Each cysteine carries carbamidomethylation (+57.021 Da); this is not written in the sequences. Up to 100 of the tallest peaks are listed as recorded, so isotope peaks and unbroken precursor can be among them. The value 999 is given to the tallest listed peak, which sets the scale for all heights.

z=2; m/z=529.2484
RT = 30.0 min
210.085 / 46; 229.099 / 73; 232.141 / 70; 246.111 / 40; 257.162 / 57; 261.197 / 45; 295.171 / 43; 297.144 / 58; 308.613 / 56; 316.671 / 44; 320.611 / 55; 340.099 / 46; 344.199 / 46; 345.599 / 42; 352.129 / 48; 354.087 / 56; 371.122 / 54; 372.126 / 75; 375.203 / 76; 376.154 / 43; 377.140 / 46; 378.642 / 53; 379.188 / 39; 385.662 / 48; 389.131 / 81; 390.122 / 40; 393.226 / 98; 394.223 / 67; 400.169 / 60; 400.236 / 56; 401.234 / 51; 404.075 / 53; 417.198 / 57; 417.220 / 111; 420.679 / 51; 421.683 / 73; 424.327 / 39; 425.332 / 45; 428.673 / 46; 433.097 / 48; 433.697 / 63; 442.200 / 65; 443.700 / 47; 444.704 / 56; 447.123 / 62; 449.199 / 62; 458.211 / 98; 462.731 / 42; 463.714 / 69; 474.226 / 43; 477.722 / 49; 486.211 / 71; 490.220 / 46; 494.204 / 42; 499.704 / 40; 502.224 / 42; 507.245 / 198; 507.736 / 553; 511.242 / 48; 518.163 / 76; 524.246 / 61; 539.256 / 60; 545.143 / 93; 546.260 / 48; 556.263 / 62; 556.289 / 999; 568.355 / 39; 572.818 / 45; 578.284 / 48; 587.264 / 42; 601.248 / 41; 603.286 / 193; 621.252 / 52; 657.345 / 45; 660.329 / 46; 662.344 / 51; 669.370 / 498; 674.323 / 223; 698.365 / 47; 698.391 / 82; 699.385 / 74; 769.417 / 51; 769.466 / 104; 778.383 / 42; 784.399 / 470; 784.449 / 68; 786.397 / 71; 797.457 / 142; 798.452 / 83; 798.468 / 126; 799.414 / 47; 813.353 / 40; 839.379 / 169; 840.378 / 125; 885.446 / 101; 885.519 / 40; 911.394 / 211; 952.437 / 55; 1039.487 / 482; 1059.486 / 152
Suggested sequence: DGTDIYFAR
Chance of being right: 99%
Mods: none
Chemical formula: C47H68N12O16
Monoisotopic mass: 1056.4876 Da
Error: -5.1 ppm
Matched intensity: 26%
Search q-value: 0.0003
Neutral mass: 1056.482 Da
Order taken from the database: D1-G2, F7-R9
Annotation: 393.226 [y3] | 556.289 [y4] | 669.370 [y5] | 784.399 [y6] | 885.446 [y7] | 389.131 [b4] | 502.224 [b5] | 539.256 [y4-17] | 462.731 [y8-18^2+] | 371.122 [b4-18] | 246.111 [a3]
Likely co-fragmented peptide: LRELEGVLAGEGQGR (3+), giving 232.141 [y2] | 417.220 [y4] | 546.260 [y5] | 603.286 [y6] | 674.323 [y7] | 797.457 [b7]

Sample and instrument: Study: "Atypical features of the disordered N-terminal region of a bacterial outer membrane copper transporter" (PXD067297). The sample was prepared from Caulobacter vibrioides NA1000. The sample: strain: NA1000; medium: PYE. The peptides come from proteins digested with trypsin. Spectrometer: timsTOF Pro.